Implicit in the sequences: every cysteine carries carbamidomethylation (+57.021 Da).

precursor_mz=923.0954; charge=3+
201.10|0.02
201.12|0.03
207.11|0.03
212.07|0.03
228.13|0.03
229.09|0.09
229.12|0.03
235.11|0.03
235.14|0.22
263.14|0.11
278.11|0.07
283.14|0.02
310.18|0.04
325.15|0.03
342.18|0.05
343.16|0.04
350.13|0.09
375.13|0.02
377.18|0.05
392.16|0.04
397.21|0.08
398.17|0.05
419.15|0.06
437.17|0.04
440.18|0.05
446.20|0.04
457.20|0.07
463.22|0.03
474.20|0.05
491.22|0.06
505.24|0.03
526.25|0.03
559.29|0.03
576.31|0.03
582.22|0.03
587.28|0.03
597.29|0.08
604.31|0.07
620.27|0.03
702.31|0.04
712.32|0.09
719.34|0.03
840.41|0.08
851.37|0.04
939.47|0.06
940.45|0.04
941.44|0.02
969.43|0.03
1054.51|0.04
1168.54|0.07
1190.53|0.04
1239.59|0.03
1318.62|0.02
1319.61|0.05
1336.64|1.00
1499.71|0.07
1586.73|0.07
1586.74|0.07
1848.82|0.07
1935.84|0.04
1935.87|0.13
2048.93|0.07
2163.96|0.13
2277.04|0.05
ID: VYNNLDISFDSYPANDVKDAESYK
Confidence: very high
Cleavages seen: 20 of 23; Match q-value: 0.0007; Protein: Gfo/Idh/MocA-like oxidoreductase N-terminal domain-containing protein (BJF96_g6071, A0A2J8C1F0); Species: Verticillium dahliae; Observed mass: 2766.264 Da
Matched peaks:
ion	m/z
y2+	310.18
y3+	397.21
y4+	526.25
y5+	597.29
y6+	712.32
y7+	840.41
y8+	939.47
y9+	1054.51
y10+	1168.54
y11+	1239.59
y12+	1336.64
y13+	1499.71
y14+	1586.74
y16+	1848.82
y17+	1935.87
y18+	2048.93
y19+	2163.96
y20+	2277.04
b2+	263.14
b3+	377.18
b4+	491.22
b5+	604.31
b6+	719.34
y12-H2O+	1318.62
y12-NH3+	1319.61
b4-NH3+	474.20
b5-NH3+	587.28
b6-NH3+	702.31
a2+	235.14
a5+	576.31
internal NN-CO	201.10
internal IS	201.12
internal SF-CO	207.11
internal NL	228.13
internal NN	229.09
internal LD	229.12
internal SF	235.11
internal YN	278.11
internal PAN	283.14
internal NNL	342.18
internal NLD	343.16
internal SFD	350.13
internal YNN	392.16
internal PAND	398.17
internal SFDS	437.17
internal YPAN	446.20
internal NNLD	457.20
internal YNNL	505.24

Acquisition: The analysed material came from Verticillium dahliae JR2. Experimental condition: strain: JR2; material: mycelium; medium: simulated xylem medium; time: 2 days; extract: GFP pull-down eluate. The proteins had been digested by trypsin. MS instrument: Q Exactive HF. The software merged each recognised isotope cluster into one peak at charge 1.